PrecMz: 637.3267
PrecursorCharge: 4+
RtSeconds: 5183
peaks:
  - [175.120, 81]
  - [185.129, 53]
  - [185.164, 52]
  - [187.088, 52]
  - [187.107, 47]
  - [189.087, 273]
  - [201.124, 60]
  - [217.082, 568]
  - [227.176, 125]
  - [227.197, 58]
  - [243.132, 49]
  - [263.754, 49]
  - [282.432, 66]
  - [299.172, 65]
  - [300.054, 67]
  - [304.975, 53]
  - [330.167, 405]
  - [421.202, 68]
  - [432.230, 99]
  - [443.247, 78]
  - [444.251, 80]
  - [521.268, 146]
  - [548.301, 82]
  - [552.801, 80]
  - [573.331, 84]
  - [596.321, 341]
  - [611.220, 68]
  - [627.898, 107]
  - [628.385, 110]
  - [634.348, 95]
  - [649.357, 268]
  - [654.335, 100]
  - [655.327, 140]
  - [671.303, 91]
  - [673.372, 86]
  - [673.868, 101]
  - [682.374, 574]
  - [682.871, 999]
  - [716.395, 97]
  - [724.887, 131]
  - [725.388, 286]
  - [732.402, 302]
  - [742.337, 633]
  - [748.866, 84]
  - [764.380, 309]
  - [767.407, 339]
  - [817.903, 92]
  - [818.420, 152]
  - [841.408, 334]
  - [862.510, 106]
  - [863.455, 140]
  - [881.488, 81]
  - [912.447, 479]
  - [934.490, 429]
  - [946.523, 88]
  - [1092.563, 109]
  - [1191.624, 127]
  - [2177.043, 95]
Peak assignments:
175.120,y1 +R
548.301,y4 +HVH
649.357,y5 +T
764.380,y6 +D
863.455,y7 +V
432.230,y7 2+
934.490,y8 +A
552.801,y10 2+ +GI
1191.624,y11 +S
596.321,y11 2+
724.887,y14 2+ +GTV
671.303,b6
742.337,b7 +A
841.408,b8 +V
421.202,b8 2+
912.447,b9 +A
Best hit: MAHLAM(ox)AVAWGTVSGIAVDTHVHR [55%]; alternatively M(ox)AHLAMAVAWGTVSGIAVDTHVHR [45%]
Positional isomers that this scan does not fully resolve.
Protein match: Endonuclease III-like protein 1 (NTHL1, P78549) | Taxon: Homo sapiens | Precursor neutral mass: 2545.278 Da

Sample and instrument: Derived from Homo sapiens. The proteins had been digested by trypsin. Peptides were fragmented with HCD.